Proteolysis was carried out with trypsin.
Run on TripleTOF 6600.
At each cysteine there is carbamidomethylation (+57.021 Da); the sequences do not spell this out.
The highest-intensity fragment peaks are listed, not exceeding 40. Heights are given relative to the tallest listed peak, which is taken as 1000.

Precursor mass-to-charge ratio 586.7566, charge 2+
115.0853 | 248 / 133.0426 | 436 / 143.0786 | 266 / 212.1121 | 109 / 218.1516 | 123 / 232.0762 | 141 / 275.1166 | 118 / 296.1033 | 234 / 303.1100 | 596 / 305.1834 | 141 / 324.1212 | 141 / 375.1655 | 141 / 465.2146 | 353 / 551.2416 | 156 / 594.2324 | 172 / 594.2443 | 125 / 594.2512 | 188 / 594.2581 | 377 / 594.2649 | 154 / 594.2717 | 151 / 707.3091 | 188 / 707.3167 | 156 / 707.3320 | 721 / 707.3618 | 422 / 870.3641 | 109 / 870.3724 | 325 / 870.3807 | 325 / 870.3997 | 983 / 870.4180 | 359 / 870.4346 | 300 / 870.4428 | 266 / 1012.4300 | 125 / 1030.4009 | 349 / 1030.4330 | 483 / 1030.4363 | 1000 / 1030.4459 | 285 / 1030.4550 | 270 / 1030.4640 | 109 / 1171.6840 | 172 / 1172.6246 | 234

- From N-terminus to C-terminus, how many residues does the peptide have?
  10 residues long.

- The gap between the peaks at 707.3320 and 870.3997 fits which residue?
  Between the peaks lies a gap of 163.0677, matching tyrosine (Y), for which the residue mass is 163.0633.

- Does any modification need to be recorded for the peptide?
  No, none.

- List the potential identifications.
  1. AACYLECSAK - confident, 99%

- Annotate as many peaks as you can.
  115.09 = a2, 133.04 = Imm-C(cam), 143.08 = b2, 218.15 = y2, 232.08 = AC internal, 275.12 = a3, 303.11 = b3, 305.18 = y3, 465.21 = y4, 551.24 = y9^2+, 594.26 = y5, 707.33 = y6, 870.40 = y7, 1012.43 = y8-18, 1030.43 = y8

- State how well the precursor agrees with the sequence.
  The deviation from the calculated m/z of 586.7574 is -1.3 ppm.

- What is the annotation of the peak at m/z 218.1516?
  The signal at m/z 218.1516 is annotated y2: the last 2 residues (AK), charge 1+.

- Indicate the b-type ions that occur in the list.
  b2 and b3.